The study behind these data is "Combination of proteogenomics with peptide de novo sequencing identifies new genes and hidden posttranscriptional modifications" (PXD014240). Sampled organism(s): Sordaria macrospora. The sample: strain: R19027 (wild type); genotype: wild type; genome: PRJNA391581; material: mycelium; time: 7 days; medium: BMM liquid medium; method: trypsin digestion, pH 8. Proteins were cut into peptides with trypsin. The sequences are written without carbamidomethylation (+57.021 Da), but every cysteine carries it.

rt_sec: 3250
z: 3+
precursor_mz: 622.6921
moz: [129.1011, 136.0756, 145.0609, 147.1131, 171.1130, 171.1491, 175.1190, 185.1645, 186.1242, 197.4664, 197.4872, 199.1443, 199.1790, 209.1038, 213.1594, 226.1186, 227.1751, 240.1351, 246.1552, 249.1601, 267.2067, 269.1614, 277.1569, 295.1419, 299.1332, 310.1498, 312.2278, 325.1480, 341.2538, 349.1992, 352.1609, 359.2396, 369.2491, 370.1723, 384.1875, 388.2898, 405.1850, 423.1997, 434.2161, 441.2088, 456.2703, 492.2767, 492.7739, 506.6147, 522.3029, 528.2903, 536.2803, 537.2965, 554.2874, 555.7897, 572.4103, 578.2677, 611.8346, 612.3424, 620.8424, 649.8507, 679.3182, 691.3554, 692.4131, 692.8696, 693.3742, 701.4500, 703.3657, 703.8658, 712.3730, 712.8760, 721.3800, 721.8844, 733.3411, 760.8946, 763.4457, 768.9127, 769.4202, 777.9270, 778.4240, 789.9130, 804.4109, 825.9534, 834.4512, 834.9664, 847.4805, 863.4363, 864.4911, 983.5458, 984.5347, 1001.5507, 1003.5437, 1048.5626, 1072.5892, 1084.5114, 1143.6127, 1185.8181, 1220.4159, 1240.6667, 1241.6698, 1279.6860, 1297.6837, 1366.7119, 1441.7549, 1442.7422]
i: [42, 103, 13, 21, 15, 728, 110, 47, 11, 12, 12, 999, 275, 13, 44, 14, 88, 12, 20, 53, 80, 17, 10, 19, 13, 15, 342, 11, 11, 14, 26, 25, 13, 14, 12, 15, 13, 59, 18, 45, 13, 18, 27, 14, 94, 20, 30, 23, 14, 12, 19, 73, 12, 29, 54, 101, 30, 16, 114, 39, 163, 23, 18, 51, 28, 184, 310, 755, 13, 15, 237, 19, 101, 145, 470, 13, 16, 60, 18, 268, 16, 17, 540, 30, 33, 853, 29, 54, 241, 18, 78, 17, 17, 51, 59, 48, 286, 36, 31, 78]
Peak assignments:
199.1443  b_2+
1001.5507  y_9+
171.1491  a_2+
864.4911  y_8+
312.2278  b_3+
721.3800  y_15++
199.1790  internal II-CO
1072.5892  y_10+
763.4457  y_7+
777.9270  y_16++
692.4131  y_6+
175.1190  y_1+
136.0756  immonium Y
522.3029  y_4+
227.1751  internal II
825.9534  y_17-NH3++
1241.6698  y_12+ isotope
620.8424  y_12++
249.1601  internal YL-CO
1240.6667  y_12+
1279.6860  y_13-H2O+
185.1645  internal VI-CO
213.1594  internal VI
692.8696  y_14++
1366.7119  y_14-H2O+
984.5347  y_9-NH3+
1441.7549  y_15+
983.5458  y_9-H2O+
712.3730  y_15-H2O++
359.2396  y_3+
246.1552  y_2+
528.2903  y_10-NH3++
768.9127  y_16-H2O++
492.2767  y_9-H2O++
171.1130  internal IG
310.1498  internal AHT
226.1186  internal GPA
145.0609  internal GS
209.1038  internal AH
299.1332  internal GSGP
611.8346  y_12-H2O++
240.1351  internal PAA
277.1569  internal YL
Possible peptides:
* VVIIGSGPAAHTAAVYLAR, confident, 99%
Elemental formula: C85H140N24O23 | Precursor error: +1.2 ppm | Matched intensity: 63% | Cleavages seen: 14 of 18 | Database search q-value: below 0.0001 | Protein: Thioredoxin reductase (SMACR_01623, A0A8S9A557) | Species: Sordaria macrospora | Measured neutral mass: 1865.054 Da | Residues the ladder does not order: S6-G7, P8-A9, A14-V15